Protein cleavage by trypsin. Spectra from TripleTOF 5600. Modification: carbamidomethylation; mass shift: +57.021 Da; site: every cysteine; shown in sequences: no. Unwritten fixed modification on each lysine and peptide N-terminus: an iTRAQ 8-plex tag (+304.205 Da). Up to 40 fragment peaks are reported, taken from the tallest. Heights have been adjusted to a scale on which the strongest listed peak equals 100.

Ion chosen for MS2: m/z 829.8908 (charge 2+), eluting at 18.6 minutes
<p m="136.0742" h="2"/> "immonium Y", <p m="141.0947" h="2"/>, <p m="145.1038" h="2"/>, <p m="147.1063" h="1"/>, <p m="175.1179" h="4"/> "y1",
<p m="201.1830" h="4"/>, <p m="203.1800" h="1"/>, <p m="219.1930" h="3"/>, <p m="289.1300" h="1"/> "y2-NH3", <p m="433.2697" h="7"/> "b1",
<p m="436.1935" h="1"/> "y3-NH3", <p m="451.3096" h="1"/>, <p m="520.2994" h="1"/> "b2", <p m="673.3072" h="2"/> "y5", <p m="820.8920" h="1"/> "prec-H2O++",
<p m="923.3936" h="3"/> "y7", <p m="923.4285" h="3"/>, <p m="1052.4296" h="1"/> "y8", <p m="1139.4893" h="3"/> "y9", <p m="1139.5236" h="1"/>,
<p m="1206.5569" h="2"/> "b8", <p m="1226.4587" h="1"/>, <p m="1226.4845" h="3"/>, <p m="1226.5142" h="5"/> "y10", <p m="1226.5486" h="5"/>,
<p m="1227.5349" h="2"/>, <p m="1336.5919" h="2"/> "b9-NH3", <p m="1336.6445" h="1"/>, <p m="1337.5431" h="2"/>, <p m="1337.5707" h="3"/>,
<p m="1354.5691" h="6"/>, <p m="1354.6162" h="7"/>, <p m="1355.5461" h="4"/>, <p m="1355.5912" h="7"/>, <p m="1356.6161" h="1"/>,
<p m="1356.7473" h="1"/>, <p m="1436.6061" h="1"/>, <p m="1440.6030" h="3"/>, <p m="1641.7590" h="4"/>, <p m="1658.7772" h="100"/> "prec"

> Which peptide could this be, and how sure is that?
QSSESYGYFMR
Match confidence: 0.99

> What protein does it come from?
SHSP domain-containing protein (Ahy_B07g088599, A0A444YEY7), residues 53 to 63; number of other genes with the same peptide: 2.

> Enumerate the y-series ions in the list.
y1, y5, y7, y8, y9 and y10.

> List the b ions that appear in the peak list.
b1, b2 and b8.